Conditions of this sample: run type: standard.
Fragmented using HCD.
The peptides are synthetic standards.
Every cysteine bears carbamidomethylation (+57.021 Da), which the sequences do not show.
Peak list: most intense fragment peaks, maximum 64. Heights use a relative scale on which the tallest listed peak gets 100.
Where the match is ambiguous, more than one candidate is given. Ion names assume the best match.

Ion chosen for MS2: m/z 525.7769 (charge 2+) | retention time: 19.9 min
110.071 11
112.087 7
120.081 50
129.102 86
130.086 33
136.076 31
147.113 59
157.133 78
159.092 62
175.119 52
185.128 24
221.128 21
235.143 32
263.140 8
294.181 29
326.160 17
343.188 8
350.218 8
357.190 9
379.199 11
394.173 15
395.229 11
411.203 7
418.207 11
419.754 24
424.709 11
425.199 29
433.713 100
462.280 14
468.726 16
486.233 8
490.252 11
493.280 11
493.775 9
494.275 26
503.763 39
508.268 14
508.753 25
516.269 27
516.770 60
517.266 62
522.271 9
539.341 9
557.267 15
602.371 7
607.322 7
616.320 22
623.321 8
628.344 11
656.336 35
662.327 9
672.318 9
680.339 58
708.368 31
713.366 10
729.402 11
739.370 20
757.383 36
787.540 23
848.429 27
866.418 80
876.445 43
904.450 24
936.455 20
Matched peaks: 147.113: y1 +K, 394.173: y3 +CS, 522.271: y4 +K, 623.321: y5 +T, 680.339: y6 +G, 866.418: y7 +W, 433.713: y7²⁺, 490.252: y8²⁺ +I, 185.128: b2 +AI, 129.102: y1-H2O, 130.086: y1-NH3, 662.327: y6-H2O, 424.709: y7-H2O²⁺, 425.199: y7-NH3²⁺, 157.133: a2, 516.770: parent-H2O²⁺, 357.190: internal-IWG, 159.092: immonium W
Candidate peptides:
1. AIWGTKCSK (good)
Elemental formula: C46H75N13O13S; Calculated monoisotopic mass: 1049.5328 Da; Share of listed intensity explained: 44%